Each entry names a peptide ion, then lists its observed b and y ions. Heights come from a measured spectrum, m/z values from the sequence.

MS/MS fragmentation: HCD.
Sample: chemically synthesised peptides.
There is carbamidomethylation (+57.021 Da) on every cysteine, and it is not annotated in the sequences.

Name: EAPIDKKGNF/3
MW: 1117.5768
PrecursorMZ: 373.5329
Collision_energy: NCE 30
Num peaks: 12
166.086 46 y1
201.087 5 b2
280.129 14 y2
297.174 7 y5(2+)
411.224 33 b4
420.235 3 b8(2+)
459.756 100 y8(2+)
465.246 16 y4
526.251 12 b5
593.341 16 y5
708.367 54 y6
821.452 26 y7

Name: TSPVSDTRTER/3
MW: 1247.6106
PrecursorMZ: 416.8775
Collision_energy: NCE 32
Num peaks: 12
175.119 20 y1
189.087 15 b2
331.683 100 y5(2+)
389.196 3 y6(2+)
405.209 3 y3
432.712 40 y7(2+)
473.235 1 b9(2+)
482.246 47 y8(2+)
530.773 100 y9(2+)
574.289 8 y10(2+)
662.358 2 y5
864.417 2 y7

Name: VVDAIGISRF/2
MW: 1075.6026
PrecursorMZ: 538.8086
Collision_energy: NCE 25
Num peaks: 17
166.086 23 y1
199.144 36 b2
314.171 24 b3
322.187 2 y2
346.708 2 y6(2+)
385.208 37 b4
409.219 13 y3
498.292 10 b5
522.303 10 y4
555.314 3 b6
579.325 99 y5
668.398 2 b7
692.409 33 y6
763.446 18 y7
878.473 100 y8
911.531 2 b9
977.541 6 y9

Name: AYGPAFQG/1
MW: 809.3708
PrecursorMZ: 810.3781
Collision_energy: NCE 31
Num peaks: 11
204.098 13 y2
292.129 7 b3
351.166 30 y3
389.182 15 b4
422.203 5 y4
460.219 38 b5
519.256 79 y5
576.278 100 y6
607.287 78 b6
735.346 27 b7
739.341 6 y7

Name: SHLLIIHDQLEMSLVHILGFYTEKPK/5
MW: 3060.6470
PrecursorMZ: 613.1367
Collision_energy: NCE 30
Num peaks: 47
147.113 15 y1
225.098 91 b2
244.166 48 y2
301.679 15 y5(2+)
338.182 35 b3
372.261 21 y3
383.211 15 y6(2+)
407.750 6 b7(2+)
444.915 3 y11(3+)
451.266 12 b4
465.264 9 b8(2+)
485.256 6 y8(2+)
501.303 41 y4
529.293 30 b9(2+)
541.798 12 y9(2+)
564.350 15 b5
577.315 11 b15(3+)
585.835 15 b10(2+)
588.324 3 y15(3+)
598.340 8 y10(2+)
602.351 100 y5
623.001 86 b16(3+)
650.356 38 b11(2+)
660.696 27 b17(3+)
666.869 27 y11(2+)
677.434 9 b6
698.391 23 b18(3+)
711.719 5 y18(3+)
715.877 14 b12(2+)
717.398 76 b19(3+)
759.393 20 b13(2+)
765.414 33 y6
766.421 15 b20(3+)
795.747 3 y20(3+)
815.935 9 b14(2+)
816.461 12 y14(2+)
865.469 15 b15(2+)
881.982 9 y15(2+)
912.483 8 y7
933.998 6 b16(2+)
946.503 9 y16(2+)
969.504 15 y8
990.540 5 b17(2+)
1075.593 17 b19(2+)
1082.588 8 y9
1149.127 3 b20(2+)
1195.672 3 y10

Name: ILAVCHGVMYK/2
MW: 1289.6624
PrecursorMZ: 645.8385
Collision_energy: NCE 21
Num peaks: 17
147.113 18 y1
227.175 40 b2
298.213 21 b3
310.176 13 y2
441.217 10 y3
497.236 19 y8(2+)
532.754 100 y9(2+)
557.312 13 b5
589.296 39 y10(2+)
597.307 11 y5
734.365 13 y6
850.460 11 b8
894.396 44 y7
981.501 16 b9
993.464 23 y8
1064.502 60 y9
1144.564 16 b10

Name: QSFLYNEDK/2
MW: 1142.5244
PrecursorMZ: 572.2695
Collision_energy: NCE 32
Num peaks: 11
147.113 16 y1
216.098 14 b2
262.140 32 y2
363.166 8 b3
391.182 19 y3
505.225 44 y4
668.289 100 y5
781.373 38 y6
928.441 30 y7
997.426 5 b8
1015.473 13 y8

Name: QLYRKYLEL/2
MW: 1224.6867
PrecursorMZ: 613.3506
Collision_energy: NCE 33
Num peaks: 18
132.102 26 y1
242.150 16 b2
261.145 18 y2
374.229 9 y3
405.213 4 b3
426.740 12 b6(2+)
483.282 12 b7(2+)
492.779 5 y7(2+)
547.803 53 b8(2+)
549.321 7 y8(2+)
561.314 21 b4
689.409 35 b5
821.488 12 y6
852.473 46 b6
965.557 53 b7
984.551 100 y7
1094.599 18 b8
1097.635 25 y8